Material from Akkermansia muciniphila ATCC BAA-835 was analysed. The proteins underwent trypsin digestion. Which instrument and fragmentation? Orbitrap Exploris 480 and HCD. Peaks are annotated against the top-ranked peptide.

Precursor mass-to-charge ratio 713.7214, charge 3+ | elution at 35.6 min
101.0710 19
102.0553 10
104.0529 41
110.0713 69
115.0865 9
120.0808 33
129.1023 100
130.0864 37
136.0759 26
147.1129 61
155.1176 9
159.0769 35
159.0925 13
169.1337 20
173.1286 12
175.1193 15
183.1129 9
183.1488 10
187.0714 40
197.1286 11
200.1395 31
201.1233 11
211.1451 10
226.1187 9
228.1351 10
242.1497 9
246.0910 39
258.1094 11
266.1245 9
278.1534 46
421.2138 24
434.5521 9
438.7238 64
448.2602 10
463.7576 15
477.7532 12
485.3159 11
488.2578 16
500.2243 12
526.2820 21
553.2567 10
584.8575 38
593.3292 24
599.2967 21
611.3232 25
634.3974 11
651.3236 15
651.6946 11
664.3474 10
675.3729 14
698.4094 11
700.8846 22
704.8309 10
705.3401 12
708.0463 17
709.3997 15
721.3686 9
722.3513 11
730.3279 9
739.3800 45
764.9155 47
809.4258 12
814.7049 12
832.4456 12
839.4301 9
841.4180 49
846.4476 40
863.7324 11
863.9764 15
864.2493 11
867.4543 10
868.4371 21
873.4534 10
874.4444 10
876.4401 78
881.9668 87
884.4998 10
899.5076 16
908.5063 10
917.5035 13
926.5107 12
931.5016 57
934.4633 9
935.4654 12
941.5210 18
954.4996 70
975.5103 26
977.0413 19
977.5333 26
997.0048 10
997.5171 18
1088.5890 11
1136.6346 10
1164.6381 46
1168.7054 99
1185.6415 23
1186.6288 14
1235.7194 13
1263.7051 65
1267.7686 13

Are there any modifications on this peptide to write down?
No reportable modification.

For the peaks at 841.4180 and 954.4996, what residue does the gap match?
The step is 113.0816; leucine or isoleucine (L/I) has residue mass 113.0841 and matches it.

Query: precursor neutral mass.
Evaluating 3 × (m/z − 1.00728) gives 2138.142 Da.

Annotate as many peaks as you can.
| m/z | ion |
|---|---|
| 101.0710 | immonium Q |
| 102.0553 | immonium E |
| 104.0529 | immonium M |
| 110.0713 | immonium H |
| 129.1023 | y1-H2O |
| 130.0864 | y1-NH3 |
| 136.0759 | immonium Y |
| 147.1129 | y1 |
| 159.0769 | a2 |
| 183.1488 | internal LP-CO |
| 187.0714 | b2 |
| 211.1451 | internal LP |
| 258.1094 | b3 |
| 266.1245 | internal HQ |
| 278.1534 | y2 |
| 421.2138 | b8 2+ |
| 438.7238 | y7 2+ |
| 448.2602 | y4 |
| 477.7532 | b9 2+ |
| 488.2578 | y8 2+ |
| 500.2243 | internal HQYA |
| 526.2820 | b10 2+ |
| 593.3292 | y10 2+ |
| 611.3232 | y5 |
| 651.6946 | y17 3+ |
| 675.3729 | y18 3+ |
| 700.8846 | b13 2+ |
| 708.0463 | precursor-NH3 3+ |
| 722.3513 | y6-NH3 |
| 739.3800 | y6 |
| 764.9155 | b14 2+ |
| 841.4180 | b8 |
| 846.4476 | b15 2+ |
| 873.4534 | b16-NH3 2+ |
| 876.4401 | y7 |
| 881.9668 | b16 2+ |
| 884.4998 | y15 2+ |
| 926.5107 | a9 |
| 931.5016 | b17 2+ |
| 941.5210 | y16 2+ |
| 954.4996 | b9 |
| 975.5103 | y8 |
| 977.0413 | y17 2+ |
| 1088.5890 | y9 |
| 1164.6381 | b11 |
| 1185.6415 | y10 |
| 1235.7194 | a12 |
| 1263.7051 | b12 |

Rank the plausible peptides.
DAANALRELPLVHQYAVMK, 99%